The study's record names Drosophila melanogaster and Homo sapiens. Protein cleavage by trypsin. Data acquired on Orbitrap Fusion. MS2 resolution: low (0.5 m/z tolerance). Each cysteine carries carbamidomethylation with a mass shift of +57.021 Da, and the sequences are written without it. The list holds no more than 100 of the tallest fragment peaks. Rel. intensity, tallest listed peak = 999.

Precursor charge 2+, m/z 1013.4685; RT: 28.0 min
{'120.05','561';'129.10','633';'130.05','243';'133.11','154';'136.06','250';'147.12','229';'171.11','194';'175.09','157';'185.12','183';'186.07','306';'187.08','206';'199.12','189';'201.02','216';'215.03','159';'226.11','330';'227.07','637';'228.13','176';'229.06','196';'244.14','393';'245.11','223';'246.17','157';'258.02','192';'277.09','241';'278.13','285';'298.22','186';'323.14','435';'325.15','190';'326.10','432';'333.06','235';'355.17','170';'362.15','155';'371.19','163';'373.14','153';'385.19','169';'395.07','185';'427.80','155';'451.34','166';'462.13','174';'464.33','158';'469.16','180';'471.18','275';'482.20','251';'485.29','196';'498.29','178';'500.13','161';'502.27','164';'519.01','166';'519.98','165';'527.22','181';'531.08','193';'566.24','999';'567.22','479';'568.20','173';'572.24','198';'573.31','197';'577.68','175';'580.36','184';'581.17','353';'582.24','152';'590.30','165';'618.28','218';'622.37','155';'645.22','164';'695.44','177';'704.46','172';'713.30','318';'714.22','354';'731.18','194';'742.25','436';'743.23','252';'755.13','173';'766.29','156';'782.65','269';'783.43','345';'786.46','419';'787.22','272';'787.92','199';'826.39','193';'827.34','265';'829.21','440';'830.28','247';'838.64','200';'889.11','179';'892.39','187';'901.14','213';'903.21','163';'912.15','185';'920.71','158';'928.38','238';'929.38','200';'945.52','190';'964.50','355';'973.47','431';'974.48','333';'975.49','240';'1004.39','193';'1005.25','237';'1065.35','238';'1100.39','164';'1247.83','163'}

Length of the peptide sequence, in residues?
19 residues long.

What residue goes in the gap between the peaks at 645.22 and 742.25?
For a gap of 97.03, the match is proline (P), with residue mass 97.05.

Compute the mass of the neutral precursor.
Mass (neutral) 2024.922 Da, computed as (m/z − 1.00728) × 2.

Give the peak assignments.
ion	m/z
y1	147.12
y2	278.13
y4	498.29
y5	645.22
y6	742.25
y7	829.21
y8	928.38
y9	1065.35
b3	186.07
b4	333.06
b5	462.13
b6	519.01
b7	618.28
b8	731.18
y1-H2O	129.10
b8-H2O	713.30
parent-H2O^2	1004.39
imm(F)	120.05
imm(Y)	136.06
y6 iso1	743.23
y7 iso1	830.28

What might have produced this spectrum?
GGAFEGVIDDHVSPFGYMK
Assignment confidence: 0.99

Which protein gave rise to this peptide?
AT21416p (Past1, Q8T8W3, Drosophila melanogaster), residues 415 to 433.